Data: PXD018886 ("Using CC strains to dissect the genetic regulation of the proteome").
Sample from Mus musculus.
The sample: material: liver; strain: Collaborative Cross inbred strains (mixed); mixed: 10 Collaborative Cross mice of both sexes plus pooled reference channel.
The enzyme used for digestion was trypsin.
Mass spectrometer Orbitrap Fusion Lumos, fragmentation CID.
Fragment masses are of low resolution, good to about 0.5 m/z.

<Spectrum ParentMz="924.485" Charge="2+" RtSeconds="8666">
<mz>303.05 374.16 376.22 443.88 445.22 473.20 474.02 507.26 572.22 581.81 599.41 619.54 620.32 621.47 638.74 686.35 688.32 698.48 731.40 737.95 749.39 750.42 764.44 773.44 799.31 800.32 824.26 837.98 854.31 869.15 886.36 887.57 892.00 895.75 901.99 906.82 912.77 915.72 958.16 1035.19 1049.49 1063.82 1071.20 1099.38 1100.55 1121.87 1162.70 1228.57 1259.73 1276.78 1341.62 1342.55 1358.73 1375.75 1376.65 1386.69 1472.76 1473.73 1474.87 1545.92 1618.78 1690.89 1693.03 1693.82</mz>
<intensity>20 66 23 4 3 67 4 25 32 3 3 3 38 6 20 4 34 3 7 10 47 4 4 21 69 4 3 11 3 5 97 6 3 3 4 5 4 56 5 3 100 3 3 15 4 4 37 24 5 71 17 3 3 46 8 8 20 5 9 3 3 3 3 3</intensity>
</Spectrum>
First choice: (+42.01)-MEAVVNLYHELMK(+229.16) (prob. 99%)
Chemical formula: C80[13C]4H135N18[15N]O23S2 | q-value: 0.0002 | Source protein: Very long chain fatty acid elongase 1 (Elovl1, Q9JLJ5) | Order taken from the database: none
Peak labels:
y1+: 376.22
y2+: 507.26
y3+: 620.32
y4+: 749.39
y5+: 886.36
y6+: 1049.49
y7+: 1162.70
y7++: 581.81
y8+: 1276.78
y8++: 638.74
y9+: 1375.75
y9++: 688.32
y10+: 1474.87
y10++: 737.95
y11+: 1545.92
y11++: 773.44
y12++: 837.98
b2+: 303.05
b3+: 374.16
b4+: 473.20
b5+: 572.22
b6+: 686.35
b7+: 799.31
b9+: 1099.38
b10+: 1228.57
b11+: 1341.62
b12+: 1472.76
y4-H2O+: 731.40
y8-NH3+: 1259.73
y9-NH3+: 1358.73
y11-H2O++: 764.44
a4+: 445.22
precursor-H2O++: 915.72
b4+ 13C: 474.02
y3+ 13C: 621.47
y4+ 13C: 750.42
b7+ 13C: 800.32
b9+ 13C: 1100.55
b11+ 13C: 1342.55
y9+ 13C: 1376.65
b12+ 13C: 1473.73